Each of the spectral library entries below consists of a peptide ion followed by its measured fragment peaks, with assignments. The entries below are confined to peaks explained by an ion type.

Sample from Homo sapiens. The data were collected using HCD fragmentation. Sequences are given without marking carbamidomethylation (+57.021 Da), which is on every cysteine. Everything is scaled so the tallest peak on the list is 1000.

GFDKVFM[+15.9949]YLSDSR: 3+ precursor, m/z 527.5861
262.150: 1000 = y2 | 120.081: 729 = F immonium | 177.102: 583 = a2 | 464.208: 483 = y4 | 136.075: 476 = Y immonium | 740.353: 211 = y6 | 577.292: 206 = y5 | 175.119: 113 = y1 | 694.354: 108 = b6 | 205.097: 92 = b2
244.127: 78 = int(DK) | 841.388: 73 = b7 | 970.460: 71 = y8-CH4SO | 777.389: 66 = b7-CH4SO | 245.123: 61 = y2-NH3 | 377.176: 59 = y3 | 547.286: 57 = b5 | 940.450: 52 = b8-CH4SO | 1004.452: 48 = b8 | 1034.458: 46 = y8
529.274: 43 = b5-H2O | 158.092: 42 = y1-NH3 | 343.199: 40 = int(DKV) | 823.392: 38 = y7-CH4SO | 201.123: 36 = int(LS) | 394.177: 30 = int(VFM[+15.9949]) | 448.219: 30 = b4 | 295.110: 29 = int(FM[+15.9949])
Probability: 99%

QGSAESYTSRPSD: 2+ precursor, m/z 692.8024
683.798: 1000 = p-H2O++ | 912.406: 722 = y8 | 662.312: 396 = y6 | 825.378: 312 = y7 | 1041.449: 297 = y9 | 561.264: 213 = y5 | 318.130: 205 = y3 | 1112.491: 180 = y10 | 327.130: 155 = b4-NH3 | 1199.522: 140 = y11
456.174: 102 = b5-NH3 | 1023.443: 100 = y9-H2O | 273.119: 98 = b3 | 474.232: 96 = y4 | 186.088: 95 = b2 | 1256.539: 94 = y12 | 256.093: 89 = b3-NH3 | 168.077: 80 = b2-H2O | 455.191: 75 = b5-H2O | 201.087: 72 = int(AE)
1050.449: 71 = b10-NH3 | 894.397: 68 = y8-H2O | 255.109: 66 = b3-H2O | 543.210: 29 = b6-NH3 | 288.118: 28 = int(SAE) | 344.157: 28 = b4 | 185.093: 24 = int(PS) | 169.061: 24 = b2-NH3 | 326.146: 22 = b4-H2O | 136.076: 22 = Y immonium
473.204: 20 = b5
Probability: 99%

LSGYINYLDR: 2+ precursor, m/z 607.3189
86.097: 1000 = L/I immonium | 136.076: 391 = Y immonium | 173.128: 377 = a2 | 680.336: 370 = y5 | 793.419: 342 = y6 | 1013.504: 265 = y8 | 201.123: 239 = b2 | 175.119: 222 = y1 | 1100.536: 211 = y9 | 240.134: 184 = b3-H2O
393.214: 133 = a4 | 566.295: 99 = y4 | 308.125: 84 = int(SGY) | 193.097: 79 = int(GY-CO) | 403.233: 79 = y3 | 258.143: 67 = b3 | 290.145: 54 = y2 | 421.208: 49 = b4 | 956.481: 44 = y7 | 221.092: 42 = int(GY)
Probability: 90%

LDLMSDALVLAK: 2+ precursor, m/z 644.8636
816.480: 1000 = y8 | 229.118: 833 = b2 | 342.202: 559 = b3 | 947.521: 509 = y9 | 201.123: 459 = a2 | 331.233: 421 = y3 | 157.134: 318 = int(AL-CO) | 1060.603: 226 = y10 | 729.452: 212 = y7 | 185.128: 201 = int(AL)
430.301: 192 = y4 | 147.113: 184 = y1 | 300.154: 164 = int(DAL) | 614.421: 161 = y6 | 129.102: 160 = y1-H2O | 218.150: 131 = y2 | 387.186: 115 = int(SDAL) | 284.197: 97 = int(ALV)
Probability: 99%

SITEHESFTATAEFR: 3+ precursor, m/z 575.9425
173.129: 1000 = a2 | 623.314: 862 = y5 | 522.266: 533 = y4 | 694.357: 508 = y6 | 322.187: 487 = y2 | 120.081: 383 = F immonium | 451.230: 291 = y3 | 795.393: 237 = y7 | 201.123: 225 = b2 | 175.119: 202 = y1
267.108: 184 = int(EH) | 173.092: 169 = int(TA) | 754.346: 168 = y13-H2O++ | 145.097: 163 = int(TA-CO) | 763.352: 149 = y13++ | 931.420: 143 = b8 | 784.351: 142 = b7 | 913.402: 140 = b8-H2O | 497.200: 134 = int(TEHE) | 368.156: 126 = int(TEH)
1014.455: 121 = b9-H2O | 676.345: 116 = y6-H2O
Probability: 99%